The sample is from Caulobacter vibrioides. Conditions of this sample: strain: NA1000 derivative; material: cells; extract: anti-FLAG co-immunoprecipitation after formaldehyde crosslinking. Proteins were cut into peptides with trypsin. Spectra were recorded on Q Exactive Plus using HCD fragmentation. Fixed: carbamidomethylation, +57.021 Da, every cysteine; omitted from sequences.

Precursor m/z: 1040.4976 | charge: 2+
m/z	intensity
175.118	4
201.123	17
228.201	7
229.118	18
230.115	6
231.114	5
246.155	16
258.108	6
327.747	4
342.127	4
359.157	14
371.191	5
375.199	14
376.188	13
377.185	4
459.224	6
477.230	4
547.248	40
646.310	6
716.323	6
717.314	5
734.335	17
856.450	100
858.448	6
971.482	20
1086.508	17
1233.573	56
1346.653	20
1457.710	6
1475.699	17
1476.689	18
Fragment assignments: [(175.118, "y1"), (201.123, "a2"), (229.118, "b2"), (230.115, "internal TQ"), (246.155, "y2"), (258.108, "internal QE"), (359.157, "internal TQE"), (371.191, "internal QEI"), (375.199, "y3"), (376.188, "b3"), (459.224, "b4-H2O"), (477.230, "b4"), (547.248, "y5"), (646.310, "y6"), (716.323, "b6-H2O"), (717.314, "b6-NH3"), (734.335, "b6"), (856.450, "y8"), (971.482, "y9"), (1086.508, "y10"), (1233.573, "y11"), (1346.653, "y12"), (1457.710, "y13-H2O"), (1475.699, "y13")]
Putative IDs:
1) DLFTQEIFDDPLVGDEAR, very strong
PTMs: none | Elemental formula: C92H138N22O33 | Error: +0.5 ppm | Intensity explained: 90% | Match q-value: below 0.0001 | Protein: ferredoxin--NADP(+) reductase (CCNA_03314, A0A0H3CCT2) | Protein positions: 206-223 | Taxon: Caulobacter vibrioides | Observed mass: 2078.981 Da | Residues whose order the peaks leave open: D1-L2, P11-L12, G14-D15